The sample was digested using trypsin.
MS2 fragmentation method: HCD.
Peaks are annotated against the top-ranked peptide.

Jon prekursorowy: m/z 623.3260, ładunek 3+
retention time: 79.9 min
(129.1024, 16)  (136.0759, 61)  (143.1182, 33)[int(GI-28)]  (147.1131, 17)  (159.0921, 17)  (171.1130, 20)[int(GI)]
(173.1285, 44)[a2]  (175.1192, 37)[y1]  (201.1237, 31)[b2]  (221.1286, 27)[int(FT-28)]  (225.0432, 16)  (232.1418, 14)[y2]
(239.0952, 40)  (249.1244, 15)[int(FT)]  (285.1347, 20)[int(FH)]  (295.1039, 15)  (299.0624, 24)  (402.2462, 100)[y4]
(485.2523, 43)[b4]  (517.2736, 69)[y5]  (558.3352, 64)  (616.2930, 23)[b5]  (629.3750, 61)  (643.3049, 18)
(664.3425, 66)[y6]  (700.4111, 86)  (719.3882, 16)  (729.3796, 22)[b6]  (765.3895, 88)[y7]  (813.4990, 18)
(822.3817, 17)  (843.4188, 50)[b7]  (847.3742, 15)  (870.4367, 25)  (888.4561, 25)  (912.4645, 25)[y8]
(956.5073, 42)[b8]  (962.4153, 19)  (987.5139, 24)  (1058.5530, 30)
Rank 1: TVFHMLNLFTFDGIGR (confidence 99%)
Mods: none
Matched intensity: 55%
Backbone bonds with an ion: 12 of 15
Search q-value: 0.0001
Measured neutral mass: 1866.956 Da
Order not shown by the fragments: T1-V2, F3-H4, G13-I14